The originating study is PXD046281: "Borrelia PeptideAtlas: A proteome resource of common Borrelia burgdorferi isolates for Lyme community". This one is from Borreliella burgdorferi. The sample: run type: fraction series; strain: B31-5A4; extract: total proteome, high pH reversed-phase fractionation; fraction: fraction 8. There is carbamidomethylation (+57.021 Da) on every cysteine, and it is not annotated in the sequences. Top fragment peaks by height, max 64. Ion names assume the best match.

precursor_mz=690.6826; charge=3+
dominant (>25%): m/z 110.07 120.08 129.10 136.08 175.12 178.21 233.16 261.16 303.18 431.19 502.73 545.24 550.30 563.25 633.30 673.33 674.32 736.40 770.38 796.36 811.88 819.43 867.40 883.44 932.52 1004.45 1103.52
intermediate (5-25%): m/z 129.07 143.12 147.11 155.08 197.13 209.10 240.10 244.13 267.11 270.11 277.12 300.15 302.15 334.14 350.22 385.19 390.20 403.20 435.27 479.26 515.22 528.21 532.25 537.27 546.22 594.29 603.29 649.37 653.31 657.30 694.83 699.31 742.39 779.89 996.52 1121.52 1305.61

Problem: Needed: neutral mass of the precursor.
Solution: Mass (neutral) 2069.026 Da, computed as (m/z − 1.00728) × 3.

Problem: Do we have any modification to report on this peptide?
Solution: Yes, report oxidation on M13.

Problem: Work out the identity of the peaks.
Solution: 120.08 (imm F), 175.12 (y1), 300.15 (int. AID), 334.14 (int. M[+15.9949]SV), 385.19 (int. NQAA), 435.27 (y3), 515.22 (b5-NH3), 532.25 (b5), 550.30 (y4), 603.29 (b6), 649.37 (y5), 657.30 (b7-NH3), 674.32 (b7), 736.40 (y6), 770.38 (b8-NH3), 819.43 (y7-CH4SO), 883.44 (y7), 932.52 (y8-CH4SO), 996.52 (y8)

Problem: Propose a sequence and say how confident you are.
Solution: {"AAFNQAAIDATLM[+15.9949]SVDFIR": "99%"}